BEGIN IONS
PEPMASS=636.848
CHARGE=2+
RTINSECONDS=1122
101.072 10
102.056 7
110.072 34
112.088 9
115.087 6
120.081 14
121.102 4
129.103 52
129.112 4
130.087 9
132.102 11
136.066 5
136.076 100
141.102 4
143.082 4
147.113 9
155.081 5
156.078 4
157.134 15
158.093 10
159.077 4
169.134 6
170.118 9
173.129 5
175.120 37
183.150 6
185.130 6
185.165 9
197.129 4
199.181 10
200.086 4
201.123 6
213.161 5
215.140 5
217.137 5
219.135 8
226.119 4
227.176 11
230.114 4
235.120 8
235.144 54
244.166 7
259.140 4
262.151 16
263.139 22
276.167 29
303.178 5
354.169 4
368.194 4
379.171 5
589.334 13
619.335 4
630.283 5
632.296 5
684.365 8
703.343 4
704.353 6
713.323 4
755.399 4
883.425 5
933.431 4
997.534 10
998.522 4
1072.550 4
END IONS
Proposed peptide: ALDRLDALETR
Reliability: fairly high
Modified residues: none
Calculated mass: 1271.6834 Da
Matched intensity: 23%
Backbone bonds with an ion: 6 of 10
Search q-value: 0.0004
Protein match: Putative Cell division protein ZapB (NITMOv2_4173, A0A0K2GHV9)
Position in protein: 2-12
Measured neutral mass: 1271.681 Da
Stretches of unproven order: A1-L2, D3-L5, L8-E9
Assignments:
| m/z | ion |
|---|---|
| 175.120 | y1 |
| 276.167 | y2 |
| 157.134 | a2 |
| 589.334 | y5 |
| 158.093 | y1-17 |
| 997.534 | b9 |
| 112.088 | Imm-R-17 |
| 684.365 | b6 |
| 102.056 | Imm-E |
| 185.130 | b2 |
| 704.353 | y6 |
| 129.112 | Imm-R |
| 755.399 | b7 |
| 259.140 | y2-17 |

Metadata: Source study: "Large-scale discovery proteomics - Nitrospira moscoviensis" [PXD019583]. The material is from Nitrospira moscoviensis. Experimental condition: strain: M-1; genome: NZ_CP011801.1; material: cells; medium: NOB mineral salts medium with nitrite; setting: membrane bioreactor, steady state; extract: membrane protein fraction (DDM solubilised). The proteins underwent trypsin digestion. Tandem mass spectra were obtained on Q Exactive.